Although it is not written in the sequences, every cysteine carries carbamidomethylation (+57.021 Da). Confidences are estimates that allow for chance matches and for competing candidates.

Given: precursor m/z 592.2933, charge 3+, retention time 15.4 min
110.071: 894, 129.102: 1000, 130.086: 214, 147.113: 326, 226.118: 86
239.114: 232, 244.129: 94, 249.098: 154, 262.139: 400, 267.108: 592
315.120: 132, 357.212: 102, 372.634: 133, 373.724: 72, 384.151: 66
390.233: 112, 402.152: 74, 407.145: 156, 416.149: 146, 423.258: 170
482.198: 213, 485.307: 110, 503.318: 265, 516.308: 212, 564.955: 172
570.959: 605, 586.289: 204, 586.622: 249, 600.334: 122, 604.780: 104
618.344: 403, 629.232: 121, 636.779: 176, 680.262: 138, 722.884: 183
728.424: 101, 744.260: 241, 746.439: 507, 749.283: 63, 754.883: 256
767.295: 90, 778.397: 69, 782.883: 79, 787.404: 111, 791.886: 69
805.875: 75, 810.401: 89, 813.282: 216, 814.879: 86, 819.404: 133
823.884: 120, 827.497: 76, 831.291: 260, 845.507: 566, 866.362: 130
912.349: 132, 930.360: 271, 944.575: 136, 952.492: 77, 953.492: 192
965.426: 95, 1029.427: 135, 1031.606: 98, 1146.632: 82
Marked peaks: 147.113 (y1+ +K); 262.139 (y2+ +D); 390.233 (y3+ +K); 503.318 (y4+ +L); 618.344 (y5+ +D); 746.439 (y6+ +K); 373.724 (y6++); 845.507 (y7+ +V); 423.258 (y7++); 944.575 (y8+ +V); 1031.606 (y9+ +S); 516.308 (y9++); 1146.632 (y10+ +D); 754.883 (y13++ +SQM(+15.99)); 819.404 (y14++ +E); 267.108 (b2+ +HE); 482.198 (b4+ +SQ); 629.232 (b5+ +M(+15.99)); 315.120 (b5++); 744.260 (b6+ +D); 372.634 (b6++); 831.291 (b7+ +S); 416.149 (b7++); 930.360 (b8+ +V); 1029.427 (b9+ +V); 636.779 (b11++ +KD); 814.879 (b14++ +LKD); 129.102 (y1-H2O+); 130.086 (y1-NH3+); 244.129 (y2-H2O+); 485.307 (y4-H2O+); 600.334 (y5-H2O+); 728.424 (y6-H2O+); 827.497 (y7-H2O+); 722.884 (y13-CH4SO++); 787.404 (y14-CH4SO++); 810.401 (y14-H2O++); 249.098 (b2-H2O+); 680.262 (b6-CH4SO+); 767.295 (b7-CH4SO+); 813.282 (b7-H2O+); 407.145 (b7-H2O++); 866.362 (b8-CH4SO+); 912.349 (b8-H2O+); 965.426 (b9-CH4SO+); 805.875 (b14-H2O++); 239.114 (a2+); 570.959 (precursor-CH4SO+++); 586.289 (precursor-H2O+++); 586.622 (precursor-NH3+++); 357.212 (internal KDL); 110.071 (imm H)
Rank 1: HESQM(+15.99)DSVVKDLKDK, 99%
Error: +0.8 ppm
Explained intensity: 91%
Cleavages seen: 13 of 14
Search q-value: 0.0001
Species: Homo sapiens
Order not fixed by the main ion series: S3-Q4

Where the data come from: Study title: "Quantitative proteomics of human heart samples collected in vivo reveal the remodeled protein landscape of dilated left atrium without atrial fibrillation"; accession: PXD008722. The specimen is from Homo sapiens. Experimental condition: material: right atrium biopsy; clinical group: mitral valve regurgitation; fraction: 12. The proteins had been digested by trypsin. Note that the data were acquired on Q Exactive with HCD fragmentation.